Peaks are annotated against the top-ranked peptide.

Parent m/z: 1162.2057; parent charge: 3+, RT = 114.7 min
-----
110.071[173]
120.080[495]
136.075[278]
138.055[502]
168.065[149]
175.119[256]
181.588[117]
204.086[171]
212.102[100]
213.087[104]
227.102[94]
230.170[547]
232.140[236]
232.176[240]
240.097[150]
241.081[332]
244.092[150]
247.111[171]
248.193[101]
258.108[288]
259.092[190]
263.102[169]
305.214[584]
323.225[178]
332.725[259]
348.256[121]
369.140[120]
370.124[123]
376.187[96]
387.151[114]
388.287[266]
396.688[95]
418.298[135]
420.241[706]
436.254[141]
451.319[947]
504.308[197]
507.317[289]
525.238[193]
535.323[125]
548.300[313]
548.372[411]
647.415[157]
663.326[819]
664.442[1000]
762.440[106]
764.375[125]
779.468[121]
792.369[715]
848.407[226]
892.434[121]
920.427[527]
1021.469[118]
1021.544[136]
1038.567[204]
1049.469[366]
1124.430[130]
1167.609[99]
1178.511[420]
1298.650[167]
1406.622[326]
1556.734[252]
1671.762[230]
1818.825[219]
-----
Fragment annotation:
ion	m/z
y1	451.319
y3	664.442
y3++	332.725
y4	779.468
y6	1038.567
y7	1167.609
y8	1298.650
y10	1556.734
y11	1671.762
y12	1818.825
b1	420.241
b2	548.300
b3	663.326
b4	792.369
b5	920.427
b6	1049.469
b7	1178.511
b9	1406.622
y3-NH3	647.415
y4-NH3	762.440
y6-NH3	1021.544
a4	764.375
a5	892.434
a6	1021.469
internal EQ-H2O	240.097
internal EE-H2O	241.081
internal QD	244.092
internal EQ	258.108
internal EE	259.092
internal DF	263.102
internal EQE-H2O	369.140
internal LDF	376.187
internal EQE	387.151
F immonium	120.080
whole tag	305.214
Match: [+304.2071]-DQDEQEELDFLFDEEMEQMDGRK[+304.2071] (0.99)
Modified residues: a TMTpro tag on the N-terminus and a TMTpro tag on K23; Elemental formula: C135[13C]14H228N32[15N]4O55S2; Monoisotopic mass: 3483.5943 Da; Share of listed intensity explained: 65%; Source protein: La-related protein 1 (Larp1, Q6ZQ58); Position in protein: 575-597; Species: Mus musculus

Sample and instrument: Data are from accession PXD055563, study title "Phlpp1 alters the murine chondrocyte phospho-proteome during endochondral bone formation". Derived from Mus musculus. Sample details: material: chondrocytes; extract: total protein (unenriched); fraction: 06. Digestion: trypsin. Note that the instrument was Orbitrap Fusion Lumos.